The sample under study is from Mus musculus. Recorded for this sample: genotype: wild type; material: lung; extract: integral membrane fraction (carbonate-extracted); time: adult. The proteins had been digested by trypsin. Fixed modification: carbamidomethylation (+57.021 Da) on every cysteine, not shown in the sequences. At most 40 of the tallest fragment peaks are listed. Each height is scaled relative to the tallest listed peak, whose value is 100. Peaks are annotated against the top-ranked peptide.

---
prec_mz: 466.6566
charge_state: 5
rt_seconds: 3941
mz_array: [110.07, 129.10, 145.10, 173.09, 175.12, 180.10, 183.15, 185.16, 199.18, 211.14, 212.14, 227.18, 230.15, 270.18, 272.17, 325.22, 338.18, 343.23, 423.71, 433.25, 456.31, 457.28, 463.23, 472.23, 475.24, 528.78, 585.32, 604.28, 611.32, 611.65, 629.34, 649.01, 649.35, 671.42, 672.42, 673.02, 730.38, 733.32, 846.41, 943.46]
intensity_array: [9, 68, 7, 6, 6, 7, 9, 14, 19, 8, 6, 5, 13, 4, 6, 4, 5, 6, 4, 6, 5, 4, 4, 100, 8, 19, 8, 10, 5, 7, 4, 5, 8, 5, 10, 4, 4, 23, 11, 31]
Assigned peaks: 110.07 immonium H, 175.12 y1, 185.16 a2, 272.17 y2, 457.28 y4, 611.32 y16^3+, 611.65 y16^3+ M+1, 629.34 y6, 649.01 y17^3+, 649.35 y17^3+ M+1, 730.38 y7
Assignment: VITALTHRPWSLSHTGDGKPR
Confidence: 0.90
Modifications: none
Chemical formula: C103H165N33O29
Calculated mass: 2328.2451 Da
Mass error: +0.7 ppm
Intensity explained: 15%
Organism: Mus musculus
Measured neutral mass: 2328.247 Da